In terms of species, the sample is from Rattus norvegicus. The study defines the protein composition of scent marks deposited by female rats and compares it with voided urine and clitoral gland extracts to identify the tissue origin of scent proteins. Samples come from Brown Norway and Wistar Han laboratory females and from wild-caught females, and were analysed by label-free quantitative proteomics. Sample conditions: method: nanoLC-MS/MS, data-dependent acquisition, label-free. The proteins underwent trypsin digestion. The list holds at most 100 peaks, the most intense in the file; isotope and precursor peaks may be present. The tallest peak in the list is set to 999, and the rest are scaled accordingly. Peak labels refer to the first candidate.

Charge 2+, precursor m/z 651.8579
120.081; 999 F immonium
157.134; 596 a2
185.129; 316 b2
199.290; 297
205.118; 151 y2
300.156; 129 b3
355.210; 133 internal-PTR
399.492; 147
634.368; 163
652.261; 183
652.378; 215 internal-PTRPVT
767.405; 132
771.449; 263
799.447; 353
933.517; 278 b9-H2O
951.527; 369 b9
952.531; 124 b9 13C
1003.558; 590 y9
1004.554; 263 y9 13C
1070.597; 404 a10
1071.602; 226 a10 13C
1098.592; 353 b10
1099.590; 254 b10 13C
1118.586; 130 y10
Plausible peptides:
* ALDPTRPVTFVS, very likely, 85%
* another sequence or form, long shot, 15%
Modifications: none | Calculated monoisotopic mass: 1301.6980 Da | Error: +2.5 ppm | Bonds covered: 4 of 11 | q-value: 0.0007 | From protein: Beta-glucuronidase (Gusb, P06760) | Residues whose order the peaks leave open: A1-L2, P4-T9, V11-S12